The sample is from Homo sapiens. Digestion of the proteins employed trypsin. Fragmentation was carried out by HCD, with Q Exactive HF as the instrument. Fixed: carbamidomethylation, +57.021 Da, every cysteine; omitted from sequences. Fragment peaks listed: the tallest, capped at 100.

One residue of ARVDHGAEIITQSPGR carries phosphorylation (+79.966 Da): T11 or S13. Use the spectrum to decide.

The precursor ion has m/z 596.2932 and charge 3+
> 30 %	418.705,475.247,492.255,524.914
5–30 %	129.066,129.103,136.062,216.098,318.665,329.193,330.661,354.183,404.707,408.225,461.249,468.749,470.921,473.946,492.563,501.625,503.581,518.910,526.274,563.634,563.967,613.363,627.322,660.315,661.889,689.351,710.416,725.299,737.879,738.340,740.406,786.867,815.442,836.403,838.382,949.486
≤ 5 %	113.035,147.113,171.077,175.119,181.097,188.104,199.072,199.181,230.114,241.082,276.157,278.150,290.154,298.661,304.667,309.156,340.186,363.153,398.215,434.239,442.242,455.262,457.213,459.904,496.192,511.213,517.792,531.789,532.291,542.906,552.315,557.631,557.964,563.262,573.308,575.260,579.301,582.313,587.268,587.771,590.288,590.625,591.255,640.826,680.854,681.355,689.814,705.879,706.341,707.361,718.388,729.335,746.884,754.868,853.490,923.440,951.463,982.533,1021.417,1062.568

Ion evidence (y4+ at 496.192 and b11++ at 582.313) fits S13, not T11. The site is S13, and the peptide is written ARVDHGAEIITQS[+79.9663]PGR.

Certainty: 99%
Fragment ions:
| m/z | ion |
|---|---|
| 418.71 | b8++ |
| 475.25 | b9++ |
| 627.32 | y6-H3PO4+ |
| 725.30 | y6+ |
| 329.19 | y3+ |
| 740.41 | y7-H3PO4+ |
| 354.18 | b7++ |
| 836.40 | b8+ |
| 318.67 | b6++ |
| 838.38 | y7+ |
| 563.97 | p-H3PO4+++ 13C |
| 949.49 | b9+ |
| 689.35 | b7-H2O+ |
| 563.63 | p-H3PO4+++ |
| 526.27 | y5-H3PO4+ |
| 532.29 | b10++ 13C |
| 290.15 | b5++ |
| 531.79 | b10++ |
| 442.24 | b4+ |
| 853.49 | y8-H3PO4+ |
| 590.63 | p-H2O+++ 13C |
| 496.19 | y4+ |
| 573.31 | b11-H2O++ |
| 175.12 | y1+ |
| 681.36 | b13-H3PO4++ 13C |
| 582.31 | b11++ |
| 579.30 | b5+ |
| 707.36 | b7+ |
| 590.29 | p-H2O+++ |
| 363.15 | y6++ |
| 680.85 | b13-H3PO4++ |
| 951.46 | y8+ |
| 1062.57 | b10+ |
| 398.22 | y4-H3PO4+ |
| 982.53 | y9-H3PO4+ |